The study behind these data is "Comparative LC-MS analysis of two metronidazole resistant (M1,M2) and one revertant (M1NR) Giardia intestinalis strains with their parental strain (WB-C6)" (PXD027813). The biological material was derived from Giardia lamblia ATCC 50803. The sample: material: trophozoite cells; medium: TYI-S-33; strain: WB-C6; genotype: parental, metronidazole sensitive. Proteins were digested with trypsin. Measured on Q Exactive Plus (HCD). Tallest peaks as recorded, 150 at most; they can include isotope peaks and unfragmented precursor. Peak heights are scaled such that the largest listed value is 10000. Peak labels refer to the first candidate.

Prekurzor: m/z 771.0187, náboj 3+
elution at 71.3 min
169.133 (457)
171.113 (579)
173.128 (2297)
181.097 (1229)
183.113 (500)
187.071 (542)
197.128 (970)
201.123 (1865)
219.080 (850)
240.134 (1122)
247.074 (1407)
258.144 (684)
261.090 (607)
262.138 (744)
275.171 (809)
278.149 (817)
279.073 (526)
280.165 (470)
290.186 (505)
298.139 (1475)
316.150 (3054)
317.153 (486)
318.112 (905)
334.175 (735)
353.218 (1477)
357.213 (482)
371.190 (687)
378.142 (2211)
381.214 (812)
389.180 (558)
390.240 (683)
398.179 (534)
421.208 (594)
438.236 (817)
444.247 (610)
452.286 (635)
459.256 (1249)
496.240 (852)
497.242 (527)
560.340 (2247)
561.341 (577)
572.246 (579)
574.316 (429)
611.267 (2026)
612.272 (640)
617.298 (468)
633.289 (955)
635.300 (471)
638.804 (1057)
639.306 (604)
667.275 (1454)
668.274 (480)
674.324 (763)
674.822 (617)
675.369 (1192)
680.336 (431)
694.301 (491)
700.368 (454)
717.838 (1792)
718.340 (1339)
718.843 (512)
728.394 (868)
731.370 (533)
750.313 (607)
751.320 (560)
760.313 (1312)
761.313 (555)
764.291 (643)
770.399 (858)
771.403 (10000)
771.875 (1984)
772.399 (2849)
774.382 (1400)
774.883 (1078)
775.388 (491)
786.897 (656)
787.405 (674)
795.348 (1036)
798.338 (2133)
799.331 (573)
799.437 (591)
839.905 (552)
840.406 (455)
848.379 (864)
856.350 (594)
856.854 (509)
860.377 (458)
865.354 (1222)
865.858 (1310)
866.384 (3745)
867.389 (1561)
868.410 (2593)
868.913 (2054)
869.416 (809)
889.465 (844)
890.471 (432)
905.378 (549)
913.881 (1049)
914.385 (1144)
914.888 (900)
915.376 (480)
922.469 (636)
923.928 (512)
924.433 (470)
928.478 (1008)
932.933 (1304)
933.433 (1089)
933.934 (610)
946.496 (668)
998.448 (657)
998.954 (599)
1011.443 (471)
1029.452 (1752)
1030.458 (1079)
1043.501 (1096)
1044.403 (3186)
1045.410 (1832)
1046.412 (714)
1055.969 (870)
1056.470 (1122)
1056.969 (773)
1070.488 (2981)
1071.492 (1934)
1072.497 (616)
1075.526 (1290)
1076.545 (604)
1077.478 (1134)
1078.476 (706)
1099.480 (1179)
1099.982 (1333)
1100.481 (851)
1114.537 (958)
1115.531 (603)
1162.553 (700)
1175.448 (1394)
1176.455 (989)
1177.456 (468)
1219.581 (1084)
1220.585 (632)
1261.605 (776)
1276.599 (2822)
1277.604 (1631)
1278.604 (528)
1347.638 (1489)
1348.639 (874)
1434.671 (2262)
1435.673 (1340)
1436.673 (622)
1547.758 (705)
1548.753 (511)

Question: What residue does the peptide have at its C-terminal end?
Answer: That is lysine (K).

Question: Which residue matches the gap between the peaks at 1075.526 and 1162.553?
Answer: The two peaks differ by 87.027; this matches serine (S), residue mass 87.032.

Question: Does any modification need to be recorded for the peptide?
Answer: No reportable modification.

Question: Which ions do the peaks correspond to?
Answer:
a2 173.128
b2-H2O 183.113
b2 201.123
y2 262.138
b3-H2O 298.139
b3 316.150
b3 iso1 317.153
internal MEG 318.112
internal LKD 357.213
y3 390.240
y5 560.340
y5 iso1 561.341
y13^2 638.804
y13^2 iso1 639.306
y14^2 674.324
y14^2 iso1 674.822
y6 675.369
y15^2 717.838
y15^2 iso1 718.340
y15^2 iso2 718.843
b7 764.291
y16^2 774.382
y16^2 iso1 774.883
y16^2 iso2 775.388
y17^2 839.905
y17^2 iso1 840.406
y18^2 868.410
y18^2 iso1 868.913
y18^2 iso2 869.416
y8 889.465
y8 iso1 890.471
y19-H2O^2 923.928
y19-H2O^2 iso1 924.433
y19^2 932.933
y19^2 iso1 933.433
y19^2 iso2 933.934
y20^2 998.448
y20^2 iso1 998.954
y21^2 1055.969
y21^2 iso1 1056.470
y21^2 iso2 1056.969
y10 1075.526
y22^2 1099.480
y22^2 iso1 1099.982
y22^2 iso2 1100.481
y11 1162.553
y12 1219.581
y12 iso1 1220.585
y13 1276.599
y13 iso1 1277.604
y13 iso2 1278.604
y14 1347.638
y14 iso1 1348.639
y15 1434.671
y15 iso1 1435.673
y15 iso2 1436.673
y16 1547.758
y16 iso1 1548.753

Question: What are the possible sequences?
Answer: LSDMEGMLSAGGSGEDVDGLKDK
Confidence: secure